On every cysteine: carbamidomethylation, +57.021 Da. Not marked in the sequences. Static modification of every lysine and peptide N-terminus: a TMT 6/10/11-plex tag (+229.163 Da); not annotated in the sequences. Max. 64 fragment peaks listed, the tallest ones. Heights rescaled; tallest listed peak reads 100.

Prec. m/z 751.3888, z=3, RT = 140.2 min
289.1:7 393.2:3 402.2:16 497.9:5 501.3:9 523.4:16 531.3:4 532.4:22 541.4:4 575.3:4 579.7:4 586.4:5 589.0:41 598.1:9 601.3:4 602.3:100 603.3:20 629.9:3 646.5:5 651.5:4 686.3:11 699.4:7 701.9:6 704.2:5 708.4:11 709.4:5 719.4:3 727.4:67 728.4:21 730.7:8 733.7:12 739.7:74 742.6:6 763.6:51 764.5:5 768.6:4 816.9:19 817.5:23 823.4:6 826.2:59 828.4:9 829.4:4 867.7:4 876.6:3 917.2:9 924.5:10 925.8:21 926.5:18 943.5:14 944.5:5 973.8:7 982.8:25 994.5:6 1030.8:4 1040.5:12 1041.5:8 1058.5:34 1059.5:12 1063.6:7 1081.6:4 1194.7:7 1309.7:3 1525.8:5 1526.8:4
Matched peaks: 289.1 y2 | 402.2 y3 | 501.3 y4 | 727.4 y6 | 828.4 y7 | 943.5 y8 | 1058.5 y9 | 586.4 y10++ | 629.9 y11++ | 826.2 y15++ | 531.3 b3 | 602.3 b4 | 699.4 b5 | 994.5 b8 | 1081.6 b9 | 541.4 b9++ | 1194.7 b10 | 598.1 b10++ | 1309.7 b11 | 1525.8 b13 | 763.6 b13++ | 876.6 b15++ | 925.8 b16++ | 982.8 b17++ | 1040.5 y9-H2O | 816.9 y15-H2O++ | 1063.6 b9-H2O | 532.4 b9-H2O++ | 589.0 b10-H2O++ | 646.5 b11-H2O++ | 917.2 b16-H2O++ | 603.3 b4 iso1 | 728.4 y6 iso1 | 829.4 y7 iso1 | 944.5 y8 iso1 | 1059.5 y9 iso1 | 1526.8 b13 iso1
Ranking:
1. AETAPPPTSIDDTPEVLNR (prob. 99%)
Modifications: only the fixed ones
Calculated mass: 2251.1535 Da
Mass error: -4.0 ppm
Matched intensity: 71%
Bond coverage: 12 of 18
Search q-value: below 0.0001

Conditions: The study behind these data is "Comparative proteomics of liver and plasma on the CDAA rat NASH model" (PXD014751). Sample species: Rattus norvegicus. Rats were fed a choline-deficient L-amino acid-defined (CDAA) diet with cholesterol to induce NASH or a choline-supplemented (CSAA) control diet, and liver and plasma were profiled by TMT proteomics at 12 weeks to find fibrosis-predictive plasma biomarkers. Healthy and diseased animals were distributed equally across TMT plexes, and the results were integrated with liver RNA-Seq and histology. The sample: strain: Han Wistar (RjHan:WI); time: 12 weeks on diet; diet: CDAA and CSAA animals mixed in one TMT plex. Enzymatic digestion was performed using trypsin. The spectra come from Orbitrap Fusion Lumos, and fragmentation was by CID. Fragment masses are of low resolution, good to about 0.5 m/z.